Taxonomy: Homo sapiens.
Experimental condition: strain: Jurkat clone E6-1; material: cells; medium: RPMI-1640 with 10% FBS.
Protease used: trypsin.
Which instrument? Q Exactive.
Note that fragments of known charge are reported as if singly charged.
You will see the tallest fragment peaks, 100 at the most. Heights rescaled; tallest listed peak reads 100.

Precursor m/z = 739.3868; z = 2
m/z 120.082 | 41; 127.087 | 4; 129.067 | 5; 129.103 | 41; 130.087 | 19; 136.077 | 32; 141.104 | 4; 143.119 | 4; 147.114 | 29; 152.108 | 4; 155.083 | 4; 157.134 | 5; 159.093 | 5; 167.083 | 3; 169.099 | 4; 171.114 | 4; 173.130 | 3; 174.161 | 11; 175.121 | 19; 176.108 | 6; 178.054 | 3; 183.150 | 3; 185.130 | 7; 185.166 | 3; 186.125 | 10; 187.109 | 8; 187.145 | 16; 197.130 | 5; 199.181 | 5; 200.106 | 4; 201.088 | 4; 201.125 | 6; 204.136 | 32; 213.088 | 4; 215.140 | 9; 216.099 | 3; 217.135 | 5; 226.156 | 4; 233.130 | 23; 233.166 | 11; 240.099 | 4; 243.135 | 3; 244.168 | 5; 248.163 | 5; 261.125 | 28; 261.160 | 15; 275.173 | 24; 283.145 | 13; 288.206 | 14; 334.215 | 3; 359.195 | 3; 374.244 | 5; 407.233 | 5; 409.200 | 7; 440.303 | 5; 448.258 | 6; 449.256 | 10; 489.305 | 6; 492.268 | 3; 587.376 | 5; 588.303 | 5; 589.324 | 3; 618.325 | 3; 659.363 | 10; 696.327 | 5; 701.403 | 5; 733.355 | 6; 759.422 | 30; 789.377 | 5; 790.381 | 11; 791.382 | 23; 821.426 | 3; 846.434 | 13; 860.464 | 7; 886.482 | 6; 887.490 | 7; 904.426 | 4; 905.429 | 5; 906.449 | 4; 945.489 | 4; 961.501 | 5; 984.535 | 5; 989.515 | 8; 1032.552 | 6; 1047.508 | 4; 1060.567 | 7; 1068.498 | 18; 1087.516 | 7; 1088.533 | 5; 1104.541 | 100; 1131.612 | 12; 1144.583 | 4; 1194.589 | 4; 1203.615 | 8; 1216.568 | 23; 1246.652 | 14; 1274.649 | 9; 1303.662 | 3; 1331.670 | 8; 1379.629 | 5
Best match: RLGIFGDTEDVAGK - 99%
Modifications: none
Monoisotopic mass: 1476.7573 Da
Mass error: +1.2 ppm
Share of listed intensity explained: 42%
Bonds covered: 9 of 13
Protein match: Sarcoplasmic/endoplasmic reticulum calcium ATPase 3 (ATP2A3, Q93084)
Position in protein: 638-651
Species: Homo sapiens
Neutral mass: 1476.759 Da
Residues the ladder does not order: R1-I4, G6-D7
Fragment ions:
ion	m/z
b10	1104.54
imm F	120.08
y1-18	129.10
y2	204.14
b7	759.42
y1	147.11
y3	275.17
y1-17	130.09
a12	1246.65
y2-18	186.13
b12	1274.65
b11	1203.62
y2-17	187.11
b9	989.52
b13	1331.67
b10-17	1087.52
b8	860.46
b4	440.30
y4	374.24
b5	587.38
y13-18	1303.66